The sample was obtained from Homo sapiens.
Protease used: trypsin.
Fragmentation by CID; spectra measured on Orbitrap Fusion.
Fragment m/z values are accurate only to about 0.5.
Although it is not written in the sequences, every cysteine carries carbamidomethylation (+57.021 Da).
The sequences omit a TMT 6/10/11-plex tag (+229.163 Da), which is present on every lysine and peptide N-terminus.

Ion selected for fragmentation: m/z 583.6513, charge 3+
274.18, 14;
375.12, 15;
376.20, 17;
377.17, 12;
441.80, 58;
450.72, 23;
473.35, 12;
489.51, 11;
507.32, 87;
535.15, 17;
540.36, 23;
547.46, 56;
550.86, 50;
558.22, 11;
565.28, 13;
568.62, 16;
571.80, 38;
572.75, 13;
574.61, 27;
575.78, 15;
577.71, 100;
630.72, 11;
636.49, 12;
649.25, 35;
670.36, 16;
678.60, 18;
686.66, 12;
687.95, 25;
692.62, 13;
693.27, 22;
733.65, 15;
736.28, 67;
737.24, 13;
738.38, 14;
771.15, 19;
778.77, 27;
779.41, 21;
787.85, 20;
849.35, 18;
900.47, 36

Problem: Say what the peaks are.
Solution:
  274.18 y2 +VR
  375.12 y3 +T
  535.15 y4 +C
  649.25 y5 +N
  736.28 y6 +S
  849.35 y7 +L
  540.36 y9++ +TE
  670.36 b4
  900.47 b6 +TE
  450.72 b6++
  507.32 b7++ +L
  550.86 b8++ +S
  687.95 b10++ +NC
  738.38 b11++ +T
  787.85 b12++ +V
  441.80 b6-H2O++
  577.71 prec-H2O+++
  737.24 y6 iso1

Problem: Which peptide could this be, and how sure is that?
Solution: {"DVLLTELSNCTVR": "firm"}

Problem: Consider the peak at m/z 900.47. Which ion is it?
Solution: The signal at m/z 900.47 is annotated b6: the first 6 residues (DVLLTE), charge 1+.

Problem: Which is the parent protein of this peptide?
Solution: Tubulin-specific chaperone C (TBCC, Q15814), residues 205 to 217.